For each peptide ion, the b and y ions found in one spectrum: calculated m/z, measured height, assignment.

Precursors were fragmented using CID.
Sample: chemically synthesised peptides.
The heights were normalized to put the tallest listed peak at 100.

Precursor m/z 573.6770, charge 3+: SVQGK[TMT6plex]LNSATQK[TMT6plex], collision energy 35
187.108;4% = b2+, 252.671;2% = y2++, 303.195;8% = y3++, 315.166;8% = b3+, 365.226;16% = b5++, 372.188;6% = b4+,
376.276;90% = y1+, 382.229;4% = y5++, 421.768;20% = b6++, 439.251;18% = y6++, 478.790;53% = b7++, 495.793;27% = y7++,
504.334;92% = y2+, 522.306;43% = b8++, 557.825;80% = b9++, 605.382;100% = y3+, 608.348;33% = b10++, 672.378;41% = b11++,
674.422;8% = y8++, 676.419;47% = y4+, 702.932;51% = y9++, 729.446;20% = b5+, 763.451;55% = y5+, 766.962;39% = y10++,
842.530;14% = b6+, 877.494;24% = y6+, 956.573;6% = b7+, 990.578;10% = y7+, 1043.605;2% = b8+

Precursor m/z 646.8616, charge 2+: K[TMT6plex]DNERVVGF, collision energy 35
223.108;3% = y2+, 322.176;2% = y3+, 410.719;3% = y7++, 421.245;2% = y4+, 436.743;53% = b5++, 468.233;2% = y8++,
473.292;99% = b2+, 486.277;15% = b6++, 535.811;17% = b7++, 564.322;43% = b8++, 577.346;32% = y5+, 587.335;16% = b3+,
706.388;9% = y6+, 716.378;29% = b4+, 820.431;100% = y7+, 872.479;1% = b5+, 935.458;3% = y8+, 971.547;2% = b6+

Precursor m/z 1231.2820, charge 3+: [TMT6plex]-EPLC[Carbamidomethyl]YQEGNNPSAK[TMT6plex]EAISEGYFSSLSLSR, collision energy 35
359.213;10% = b1+, 375.235;2% = y3+, 456.266;4% = b2+, 462.267;4% = y4+, 530.277;3% = y9++, 569.350;8% = b3+,
575.351;5% = y5+, 623.309;2% = y11++, 662.383;9% = y6+, 666.825;2% = y12++, 723.367;2% = y13++, 729.380;13% = b4+,
749.415;13% = y7+, 758.886;3% = y14++, 823.407;1% = y15++, 892.444;10% = b5+, 896.484;18% = y8+, 1002.036;17% = y16++,
1020.502;23% = b6+, 1024.020;26% = b14++, 1037.555;21% = y17++, 1059.547;19% = y9+, 1081.071;12% = y18++, 1088.541;51% = b15++,
1116.568;61% = y10+, 1124.059;60% = b16++, 1129.597;85% = y19++, 1149.545;31% = b7+, 1180.601;58% = b17++, 1186.618;35% = y20++,
1206.566;6% = b8+, 1243.640;5% = y21++, 1245.611;16% = y11+, 1272.151;61% = y22++, 1288.639;15% = b19++, 1317.150;10% = b20++,
1320.609;15% = b9+, 1332.643;58% = y12+, 1336.672;22% = y23++, 1398.681;13% = b21++, 1400.701;12% = y24++, 1434.652;31% = b10+,
1445.727;21% = y13+, 1472.215;9% = b22++, 1482.233;8% = y25++, 1515.731;7% = b23++, 1516.764;36% = y14+, 1531.705;4% = b11+,
1559.247;2% = b24++, 1562.248;11% = y26++, 1615.789;6% = b25++, 1618.737;4% = b12+, 1645.807;20% = y15+, 1659.305;26% = b26++,
1667.317;100% = y28++, 1689.774;9% = b13+, 1715.848;3% = b27++, 1759.364;10% = b28++

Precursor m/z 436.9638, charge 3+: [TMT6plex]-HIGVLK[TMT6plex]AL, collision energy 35
203.139;5% = y2+, 269.171;23% = b3++, 318.705;59% = b4++, 337.244;9% = y4++, 367.229;18% = b1+, 375.247;32% = b5++,
386.778;5% = y5++, 415.289;100% = y6++, 471.831;14% = y7++, 480.313;9% = b2+, 537.335;23% = b3+, 553.876;27% = b6++,
560.397;50% = y3+, 589.395;9% = b7++, 636.403;27% = b4+, 673.481;23% = y4+

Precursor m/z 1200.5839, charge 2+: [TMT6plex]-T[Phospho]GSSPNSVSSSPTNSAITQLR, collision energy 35
411.184;16% = b1+, 416.262;9% = y3+, 468.206;2% = b2+, 517.309;26% = y4+, 555.238;5% = b3+, 594.323;6% = y11++,
630.393;14% = y5+, 637.839;1% = y12++, 642.270;10% = b4+, 681.355;1% = y13++, 701.430;15% = y6+, 730.889;2% = y14++,
739.323;5% = b5+, 774.405;6% = y15++, 788.462;24% = y7+, 831.426;13% = y16++, 853.365;13% = b6+, 879.953;8% = y17++,
902.505;16% = y8+, 923.469;15% = y18++, 940.397;11% = b7+, 966.985;7% = y19++, 995.495;4% = y20++, 1003.553;17% = y9+,
1039.466;14% = b8+, 1100.606;100% = y10+, 1126.498;14% = b9+, 1187.638;24% = y11+, 1213.530;2% = b10+, 1274.670;33% = y12+,
1300.562;3% = b11+, 1361.702;78% = y13+, 1397.615;5% = b12+, 1460.770;15% = y14+, 1498.662;3% = b13+, 1547.802;26% = y15+,
1612.705;7% = b14+, 1661.845;5% = y16+, 1699.737;1% = b15+, 1758.898;47% = y17+, 1845.930;18% = y18+, 1883.859;8% = b17+,
1932.962;3% = y19+, 1989.984;45% = y20+